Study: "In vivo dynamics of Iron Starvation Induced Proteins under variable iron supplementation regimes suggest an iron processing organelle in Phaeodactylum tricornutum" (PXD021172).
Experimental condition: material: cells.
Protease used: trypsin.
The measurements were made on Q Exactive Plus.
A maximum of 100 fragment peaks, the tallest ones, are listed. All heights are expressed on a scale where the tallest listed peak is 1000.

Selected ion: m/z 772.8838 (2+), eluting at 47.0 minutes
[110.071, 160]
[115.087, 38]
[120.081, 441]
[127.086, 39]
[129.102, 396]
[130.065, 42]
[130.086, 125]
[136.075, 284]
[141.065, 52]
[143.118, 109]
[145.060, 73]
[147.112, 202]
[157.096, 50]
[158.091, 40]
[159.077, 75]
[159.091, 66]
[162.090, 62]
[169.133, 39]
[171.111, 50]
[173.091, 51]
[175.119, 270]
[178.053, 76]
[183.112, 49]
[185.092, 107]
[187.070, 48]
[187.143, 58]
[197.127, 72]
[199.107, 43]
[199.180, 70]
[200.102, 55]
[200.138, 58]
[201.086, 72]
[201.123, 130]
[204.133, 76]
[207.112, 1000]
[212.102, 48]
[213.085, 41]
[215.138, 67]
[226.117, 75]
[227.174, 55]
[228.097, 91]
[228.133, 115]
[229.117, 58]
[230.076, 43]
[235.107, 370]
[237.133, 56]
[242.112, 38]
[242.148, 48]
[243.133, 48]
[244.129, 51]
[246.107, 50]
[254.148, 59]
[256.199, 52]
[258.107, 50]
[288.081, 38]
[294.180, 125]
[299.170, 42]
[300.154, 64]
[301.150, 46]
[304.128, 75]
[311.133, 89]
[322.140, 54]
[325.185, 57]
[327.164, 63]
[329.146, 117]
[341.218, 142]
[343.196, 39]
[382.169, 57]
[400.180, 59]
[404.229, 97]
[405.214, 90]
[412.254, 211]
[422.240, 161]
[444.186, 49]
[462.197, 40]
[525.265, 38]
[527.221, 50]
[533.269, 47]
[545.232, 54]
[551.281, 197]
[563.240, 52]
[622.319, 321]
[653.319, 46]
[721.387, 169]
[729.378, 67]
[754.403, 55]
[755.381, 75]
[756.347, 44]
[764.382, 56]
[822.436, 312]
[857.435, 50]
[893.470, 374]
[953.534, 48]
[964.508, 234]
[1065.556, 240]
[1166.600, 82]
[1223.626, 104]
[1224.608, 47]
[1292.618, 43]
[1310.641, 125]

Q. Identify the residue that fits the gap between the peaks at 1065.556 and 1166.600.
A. The difference is 101.044, which corresponds to threonine (T), residue mass 101.048.

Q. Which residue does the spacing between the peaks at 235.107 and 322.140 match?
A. Measured gap 87.033 versus residue mass 87.032: a match to serine (S).

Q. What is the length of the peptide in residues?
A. The peptide has 15 residues.

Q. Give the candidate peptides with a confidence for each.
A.
1. SFSGTTAATVAEQFK (prob. 0.99)

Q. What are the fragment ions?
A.
120.081 imm(F)
129.102 y_1-H2O
130.086 y_1-NH3
141.065 GT-H2O internal
143.118 VA-CO internal
145.060 SG internal
147.112 y_1
159.077 GT internal
171.111 VA internal
173.091 TA internal
183.112 TV-H2O internal
201.086 AE internal
201.123 TV internal
207.112 a_2
226.117 TAA-H2O internal
228.097 SGT-H2O internal
235.107 b_2
244.129 TAA internal
246.107 SGT internal
258.107 EQ internal
294.180 y_2
300.154 VAE internal
304.128 b_3-H2O
311.133 AEQ-H2O internal
322.140 b_3
329.146 AEQ internal
343.196 AATV internal
404.229 y_3-H2O
405.214 y_3-NH3
422.240 y_3
462.197 b_5-H2O
533.269 y_4-H2O
551.281 y_4
563.240 b_6-H2O
622.319 y_5
721.387 y_6
822.436 y_7
893.470 y_8
964.508 y_9
1065.556 y_10
1166.600 y_11
1223.626 y_12